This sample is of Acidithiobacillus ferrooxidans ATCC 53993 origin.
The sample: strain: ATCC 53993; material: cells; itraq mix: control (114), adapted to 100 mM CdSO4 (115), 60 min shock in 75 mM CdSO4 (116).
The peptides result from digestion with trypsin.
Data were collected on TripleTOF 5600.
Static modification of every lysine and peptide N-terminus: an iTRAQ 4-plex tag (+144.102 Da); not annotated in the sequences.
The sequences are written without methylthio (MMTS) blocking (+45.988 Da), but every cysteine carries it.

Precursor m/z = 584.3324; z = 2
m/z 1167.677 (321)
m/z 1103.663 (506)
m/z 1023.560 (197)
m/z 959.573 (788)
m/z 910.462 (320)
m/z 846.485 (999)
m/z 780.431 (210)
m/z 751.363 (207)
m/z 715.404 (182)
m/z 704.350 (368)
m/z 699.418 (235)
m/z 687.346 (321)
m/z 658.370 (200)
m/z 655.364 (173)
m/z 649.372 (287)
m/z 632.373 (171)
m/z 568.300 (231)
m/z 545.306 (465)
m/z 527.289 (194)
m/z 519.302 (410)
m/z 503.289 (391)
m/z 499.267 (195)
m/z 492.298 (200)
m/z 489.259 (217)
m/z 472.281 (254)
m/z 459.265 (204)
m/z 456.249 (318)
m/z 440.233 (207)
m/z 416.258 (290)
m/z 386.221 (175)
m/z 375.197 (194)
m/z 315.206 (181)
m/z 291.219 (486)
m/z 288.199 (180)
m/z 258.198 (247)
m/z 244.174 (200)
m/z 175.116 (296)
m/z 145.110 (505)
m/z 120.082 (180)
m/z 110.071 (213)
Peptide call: IFNLM[Oxidation]TIR
Match confidence: 90%
Modifications: oxidation on M5; Elemental formula: C50[13C]3H90N13[15N]O13S; Share of listed intensity explained: 20%; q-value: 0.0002; Protein: CbbBc protein (DN052_07920, A0A2W1K411); Protein's organism: Acidithiobacillus ferrooxidans; Precursor neutral mass: 1166.650 Da; Residues the ladder does not order: F2-N3, L4-T6
Fragment assignments:
120.082: imm. F
145.110: tag ion
175.116: y1
258.198: b1
288.199: y2
519.302: b3
649.372: y5
910.462: y7